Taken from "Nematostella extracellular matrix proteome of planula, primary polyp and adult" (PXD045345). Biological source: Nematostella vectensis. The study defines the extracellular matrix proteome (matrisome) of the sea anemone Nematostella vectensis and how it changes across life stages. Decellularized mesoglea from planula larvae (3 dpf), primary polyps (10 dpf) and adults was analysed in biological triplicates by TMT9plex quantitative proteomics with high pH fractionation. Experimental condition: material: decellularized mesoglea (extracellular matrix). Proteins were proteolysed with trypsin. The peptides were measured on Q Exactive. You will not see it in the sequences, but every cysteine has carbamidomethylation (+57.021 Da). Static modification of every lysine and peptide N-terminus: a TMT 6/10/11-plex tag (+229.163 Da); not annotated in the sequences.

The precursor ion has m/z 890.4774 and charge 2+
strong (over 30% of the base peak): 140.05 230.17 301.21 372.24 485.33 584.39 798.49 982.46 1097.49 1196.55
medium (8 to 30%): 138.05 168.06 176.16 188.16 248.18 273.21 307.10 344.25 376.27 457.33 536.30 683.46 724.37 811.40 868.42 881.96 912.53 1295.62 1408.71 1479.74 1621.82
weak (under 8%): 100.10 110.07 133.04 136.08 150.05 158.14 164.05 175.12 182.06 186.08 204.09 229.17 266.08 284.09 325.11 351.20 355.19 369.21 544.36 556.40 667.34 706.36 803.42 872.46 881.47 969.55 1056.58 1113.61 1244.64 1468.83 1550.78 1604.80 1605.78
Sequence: AALVVDNGSGMCK (99%)
Elemental formula: C69[13C]8H132N18[15N]2O23S2 | Precursor error: -1.2 ppm | Intensity explained: 74% | Bonds covered: 12 of 12 | Peptide ends: one end was not made by the enzyme
Fragment ions: {"133.04": "immonium C(cam)", "230.17": "intact tag", "273.21": "a1", "301.21": "b1", "344.25": "a2", "372.24": "b2", "376.27": "y1", "457.33": "a3", "485.33": "b3", "536.30": "y2", "556.40": "a4", "584.39": "b4", "667.34": "y3", "683.46": "b5", "706.36": "y4-H2O", "724.37": "y4", "798.49": "b6", "811.40": "y5", "868.42": "y6", "881.47": "p-H2O^2", "881.96": "p-NH3^2", "912.53": "b7", "969.55": "b8", "982.46": "y7", "1056.58": "b9", "1097.49": "y8", "1113.61": "b10", "1196.55": "y9", "1244.64": "b11", "1295.62": "y10", "1408.71": "y11", "1479.74": "y12"}